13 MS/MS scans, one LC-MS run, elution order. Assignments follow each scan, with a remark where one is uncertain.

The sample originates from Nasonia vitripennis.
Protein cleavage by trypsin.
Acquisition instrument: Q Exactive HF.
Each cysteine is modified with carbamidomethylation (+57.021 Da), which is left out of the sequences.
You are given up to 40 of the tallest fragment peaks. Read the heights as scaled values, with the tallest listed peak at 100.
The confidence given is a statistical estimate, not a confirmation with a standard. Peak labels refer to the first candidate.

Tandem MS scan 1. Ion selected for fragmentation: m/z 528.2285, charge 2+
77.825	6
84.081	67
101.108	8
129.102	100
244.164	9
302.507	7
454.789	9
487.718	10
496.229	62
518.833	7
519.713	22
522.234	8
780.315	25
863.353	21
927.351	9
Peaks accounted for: imm(K-NH3) at 84.08, a(1) at 101.11, parent-CH4SO^2 at 496.23, parent-NH3^2 at 519.71, y(4) at 522.23, y(6) at 780.32, y(7)-CH4SO at 863.35, y(7) at 927.35
Shortlist: {"KM(ox)EEEMSR": 0.90}
Modifications: oxidation on M2 | Measured neutral mass: 1054.442 Da

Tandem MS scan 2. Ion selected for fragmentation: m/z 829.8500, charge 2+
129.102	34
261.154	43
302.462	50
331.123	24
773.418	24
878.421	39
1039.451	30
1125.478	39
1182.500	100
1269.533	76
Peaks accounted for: y(1)-H2O at 129.10, y(2) at 261.15, SEN internal at 331.12, y(8) at 878.42, y(10) at 1125.48, y(11) at 1182.50, y(12) at 1269.53
Shortlist: {"AGSSSSGSCSSENSINK": 0.90}
Modifications: only the fixed ones | Measured neutral mass: 1657.685 Da

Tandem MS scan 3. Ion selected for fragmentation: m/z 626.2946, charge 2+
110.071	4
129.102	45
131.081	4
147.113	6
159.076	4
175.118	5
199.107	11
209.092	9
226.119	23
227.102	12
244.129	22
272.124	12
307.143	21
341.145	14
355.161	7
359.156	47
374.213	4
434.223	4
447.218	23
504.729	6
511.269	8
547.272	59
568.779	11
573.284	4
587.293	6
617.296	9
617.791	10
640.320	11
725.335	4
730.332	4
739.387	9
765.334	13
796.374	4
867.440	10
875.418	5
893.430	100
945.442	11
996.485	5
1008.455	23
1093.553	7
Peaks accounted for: y(1)-H2O at 129.10, y(1) at 147.11, b(2)-H2O at 226.12, b(2)-NH3 at 227.10, b(2) at 244.13, y(2) at 307.14, b(3)-H2O at 341.15, b(3) at 359.16, y(7)^2 at 447.22, y(8)^2 at 504.73, y(9)^2 at 568.78, PAFRD internal at 587.29, y(5) at 725.34, y(6) at 796.37, y(7)-H2O at 875.42, y(7) at 893.43, b(8) at 945.44, y(8) at 1008.46
Shortlist: {"DKDPAFRDCK": 0.99}
Modifications: only the fixed ones | Measured neutral mass: 1250.575 Da

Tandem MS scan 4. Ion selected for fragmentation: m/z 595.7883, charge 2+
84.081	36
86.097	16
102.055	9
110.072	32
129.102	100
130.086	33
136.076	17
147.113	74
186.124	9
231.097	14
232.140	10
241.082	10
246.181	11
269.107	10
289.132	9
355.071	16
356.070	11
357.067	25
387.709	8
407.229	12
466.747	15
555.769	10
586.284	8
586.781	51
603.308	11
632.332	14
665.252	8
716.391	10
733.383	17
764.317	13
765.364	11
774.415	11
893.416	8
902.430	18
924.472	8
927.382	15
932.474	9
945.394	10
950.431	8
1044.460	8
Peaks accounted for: imm(K-NH3) at 84.08, a(1) at 102.06, imm(H) at 110.07, y(1)-H2O at 129.10, y(1)-NH3 at 130.09, imm(Y) at 136.08, y(1) at 147.11, a(2) at 231.10, b(2)-H2O at 241.08, y(2) at 246.18, y(6)^2 at 387.71, y(8)^2 at 466.75, parent-H2O^2 at 586.78, b(6)-H2O at 665.25, b(7)-H2O at 764.32, y(6) at 774.42, b(8)-H2O at 927.38, y(8) at 932.47, b(8) at 945.39, b(9) at 1044.46
Shortlist: {"EEGTHEVYVK": 0.90}
Modifications: none | Measured neutral mass: 1189.562 Da
Probably co-isolated: GGAGGCTAAESVR, 2+, precursor 596.77. Ions: y(6) at 632.33, y(7) at 733.38, y(8) at 893.42, y(9) at 950.43

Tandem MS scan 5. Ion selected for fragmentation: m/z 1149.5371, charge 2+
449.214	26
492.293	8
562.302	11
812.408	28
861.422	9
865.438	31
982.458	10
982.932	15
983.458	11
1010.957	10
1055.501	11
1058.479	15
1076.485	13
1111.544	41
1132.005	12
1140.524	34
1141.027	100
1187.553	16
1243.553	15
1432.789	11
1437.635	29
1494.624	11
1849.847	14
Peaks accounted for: y(4) at 449.21, y(5) at 562.30, y(15)^2 at 812.41, y(8) at 861.42, b(19)^2 at 982.46, b(20)^2 at 1010.96, y(10) at 1055.50, b(10) at 1058.48, b(21)^2 at 1076.49, parent-H2O^2 at 1140.52, parent-NH3^2 at 1141.03, b(12) at 1243.55, b(14) at 1437.64, b(18) at 1849.85
Shortlist: {"SATGENDRVQGQGHGNQINGMK": 0.90}
Modifications: none | Measured neutral mass: 2297.060 Da

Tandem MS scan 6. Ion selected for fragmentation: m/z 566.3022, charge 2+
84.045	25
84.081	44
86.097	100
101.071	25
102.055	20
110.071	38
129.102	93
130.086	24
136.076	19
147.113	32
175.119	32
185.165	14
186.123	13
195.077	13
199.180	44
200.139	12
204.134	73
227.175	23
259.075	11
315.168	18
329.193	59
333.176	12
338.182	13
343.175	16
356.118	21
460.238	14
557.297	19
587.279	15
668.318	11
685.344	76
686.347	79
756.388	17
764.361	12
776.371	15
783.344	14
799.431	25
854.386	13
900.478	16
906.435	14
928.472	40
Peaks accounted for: imm(E-H2O) at 84.05, imm(K-NH3) at 84.08, imm(L/I) at 86.10, imm(E) at 102.06, y(1)-H2O at 129.10, y(1)-NH3 at 130.09, y(1) at 147.11, y(2)-H2O at 186.12, y(2) at 204.13, y(3)-H2O at 315.17, y(3) at 333.18, parent-H2O^2 at 557.30, b(5) at 587.28, b(6) at 686.35, b(7) at 799.43, a(8) at 900.48, b(8) at 928.47
Shortlist: {"SRDVEVLEGK": 0.99}
Modifications: none | Measured neutral mass: 1130.590 Da

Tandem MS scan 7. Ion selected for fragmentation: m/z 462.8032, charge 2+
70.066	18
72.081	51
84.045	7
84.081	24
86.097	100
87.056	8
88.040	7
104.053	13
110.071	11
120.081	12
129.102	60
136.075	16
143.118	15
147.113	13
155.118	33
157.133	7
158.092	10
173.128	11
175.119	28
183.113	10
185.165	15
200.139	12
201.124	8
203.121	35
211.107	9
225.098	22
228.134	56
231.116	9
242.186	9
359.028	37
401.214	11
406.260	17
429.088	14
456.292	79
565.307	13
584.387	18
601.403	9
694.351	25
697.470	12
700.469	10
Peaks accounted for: imm(P) at 70.07, imm(K-NH3) at 84.08, imm(L/I) at 86.10, imm(N) at 87.06, y(1)-NH3 at 158.09, y(1) at 175.12, a(2) at 200.14, b(2)-NH3 at 211.11, b(2) at 228.13, LK internal at 242.19, y(7)^2 at 406.26, y(4) at 456.29, y(5) at 584.39, y(6) at 697.47
Shortlist: {"LNLKPLAR": 0.99}
Modifications: none | Measured neutral mass: 923.592 Da

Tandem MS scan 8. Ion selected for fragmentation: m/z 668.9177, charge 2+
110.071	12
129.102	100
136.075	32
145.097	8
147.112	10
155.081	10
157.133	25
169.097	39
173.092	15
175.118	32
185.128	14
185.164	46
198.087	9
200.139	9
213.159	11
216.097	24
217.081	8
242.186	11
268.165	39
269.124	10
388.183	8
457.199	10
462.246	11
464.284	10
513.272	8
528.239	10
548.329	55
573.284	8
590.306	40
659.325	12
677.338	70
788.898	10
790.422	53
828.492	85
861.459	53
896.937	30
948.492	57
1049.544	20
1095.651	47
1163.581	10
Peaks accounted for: y(1) at 175.12, b(2) at 242.19, PAV internal at 268.17, y(8)^2 at 464.28, y(10)^2 at 548.33, y(7) at 828.49, y(10) at 1095.65
Shortlist: {"KLPAVPESVLKR": 0.90}
Modifications: none | Measured neutral mass: 1335.821 Da

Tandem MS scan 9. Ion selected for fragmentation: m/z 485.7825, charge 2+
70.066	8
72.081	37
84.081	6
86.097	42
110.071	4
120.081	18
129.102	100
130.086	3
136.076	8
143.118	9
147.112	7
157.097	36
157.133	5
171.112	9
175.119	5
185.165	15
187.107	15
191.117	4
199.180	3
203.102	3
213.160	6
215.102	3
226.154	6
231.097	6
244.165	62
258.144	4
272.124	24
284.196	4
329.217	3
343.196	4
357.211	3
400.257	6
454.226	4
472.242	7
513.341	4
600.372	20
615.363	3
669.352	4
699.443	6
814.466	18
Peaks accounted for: imm(P) at 70.07, imm(V) at 72.08, imm(K-NH3) at 84.08, imm(L/I) at 86.10, a(2) at 129.10, y(1)-NH3 at 130.09, LG-CO internal at 143.12, y(1) at 147.11, b(2) at 157.10, LG internal at 171.11, VS internal at 187.11, VD internal at 215.10, y(2)-H2O at 226.15, y(2) at 244.17, SLG internal at 258.14, b(3) at 272.12, VSLG internal at 357.21, y(4) at 400.26, y(5) at 513.34, y(6) at 600.37, y(7) at 699.44, y(8) at 814.47
Shortlist: {"GVDVSLGVPK": 0.99}
Modifications: none | Measured neutral mass: 969.550 Da

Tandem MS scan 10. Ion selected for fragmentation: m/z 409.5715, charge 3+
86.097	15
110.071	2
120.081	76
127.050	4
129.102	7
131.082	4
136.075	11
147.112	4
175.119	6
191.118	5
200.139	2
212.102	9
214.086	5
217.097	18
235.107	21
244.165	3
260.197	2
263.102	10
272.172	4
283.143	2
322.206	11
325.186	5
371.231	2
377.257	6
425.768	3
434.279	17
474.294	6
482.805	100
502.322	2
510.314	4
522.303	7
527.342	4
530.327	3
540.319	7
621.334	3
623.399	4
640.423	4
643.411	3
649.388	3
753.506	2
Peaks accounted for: imm(L/I) at 86.10, imm(F) at 120.08, y(1) at 175.12, PN internal at 212.10, a(2) at 235.11, b(2) at 263.10, y(2) at 272.17, y(8)^3 at 322.21, PNL internal at 325.19, y(6)^2 at 377.26, y(7)-NH3^2 at 425.77, y(7)^2 at 434.28, y(8)-NH3^2 at 474.29, y(8)^2 at 482.81, y(4)-NH3 at 510.31, y(4) at 527.34, y(9)^2 at 540.32, y(5)-NH3 at 623.40, y(5) at 640.42, y(6) at 753.51
Shortlist: {"FDPNLIVRPR": 0.99}
Modifications: none | Measured neutral mass: 1225.693 Da

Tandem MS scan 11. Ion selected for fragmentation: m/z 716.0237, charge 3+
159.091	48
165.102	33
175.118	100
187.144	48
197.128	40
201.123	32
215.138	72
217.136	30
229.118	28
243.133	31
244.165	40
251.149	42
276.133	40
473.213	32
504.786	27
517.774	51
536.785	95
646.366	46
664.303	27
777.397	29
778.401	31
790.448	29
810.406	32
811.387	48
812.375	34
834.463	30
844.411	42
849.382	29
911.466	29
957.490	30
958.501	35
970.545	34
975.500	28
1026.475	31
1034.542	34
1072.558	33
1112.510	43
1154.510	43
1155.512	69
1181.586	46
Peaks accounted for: y(1) at 175.12, y(8)^2 at 517.77, y(13)^2 at 777.40, y(6) at 790.45, y(8)-CH4SO at 970.55, y(8) at 1034.54, b(10) at 1112.51
Shortlist: {"LGYVCPHDVAPM(ox)LQQFVR": 0.60}
Measured neutral mass: 2145.049 Da

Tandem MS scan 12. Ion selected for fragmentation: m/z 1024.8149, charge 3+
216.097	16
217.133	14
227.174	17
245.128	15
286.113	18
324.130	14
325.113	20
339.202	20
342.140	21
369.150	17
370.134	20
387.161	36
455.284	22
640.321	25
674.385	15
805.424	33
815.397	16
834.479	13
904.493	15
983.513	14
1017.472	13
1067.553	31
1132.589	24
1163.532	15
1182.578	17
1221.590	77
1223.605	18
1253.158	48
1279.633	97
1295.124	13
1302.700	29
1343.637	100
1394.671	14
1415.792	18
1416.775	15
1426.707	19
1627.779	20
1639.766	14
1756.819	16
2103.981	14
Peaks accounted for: NT internal at 216.10, PF-CO internal at 217.13, PF internal at 245.13, b(3) at 286.11, PIQ internal at 339.20, b(4)-H2O at 369.15, b(4)-NH3 at 370.13, b(4) at 387.16, y(10)^2 at 640.32, y(5) at 674.39, y(6) at 805.42, y(7) at 904.49, y(8) at 1067.55, y(9) at 1182.58, y(20)^2 at 1221.59, y(10) at 1279.63, y(21)^2 at 1295.12, y(22)^2 at 1343.64, y(11) at 1426.71, y(13) at 1627.78, y(14) at 1756.82, y(17) at 2103.98
Shortlist: {"GNNTPFPIQAFEESNFPDYVMEEIRK": 0.99}
Modifications: none | Measured neutral mass: 3071.423 Da

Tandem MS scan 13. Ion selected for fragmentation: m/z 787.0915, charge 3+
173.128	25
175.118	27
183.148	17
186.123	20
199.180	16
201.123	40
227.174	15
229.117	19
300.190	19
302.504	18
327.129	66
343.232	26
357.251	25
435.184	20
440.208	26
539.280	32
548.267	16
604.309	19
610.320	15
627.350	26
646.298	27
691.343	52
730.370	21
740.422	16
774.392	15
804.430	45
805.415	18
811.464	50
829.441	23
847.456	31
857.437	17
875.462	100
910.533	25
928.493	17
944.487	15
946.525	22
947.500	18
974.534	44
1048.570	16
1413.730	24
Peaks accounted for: IS-CO internal at 173.13, IS internal at 201.12, DI internal at 229.12, SLV internal at 300.19, PND internal at 327.13, y(3) at 343.23, b(4) at 435.18, PNDLV internal at 539.28, b(5) at 548.27, y(5) at 604.31, PNDLVA internal at 610.32, y(6) at 691.34, b(7)-H2O at 730.37, y(7)-CH4SO at 740.42, y(7) at 804.43, y(8)-CH4SO at 811.46, b(8)-H2O at 829.44, b(8) at 847.46, y(8) at 875.46, y(9)-CH4SO at 910.53, b(9) at 946.53, y(9) at 974.53, y(13) at 1413.73
Shortlist: {"ATFDISLVVPNDLVALSNM(ox)PVK": 0.90}
Modifications: oxidation on M19 | Measured neutral mass: 2358.253 Da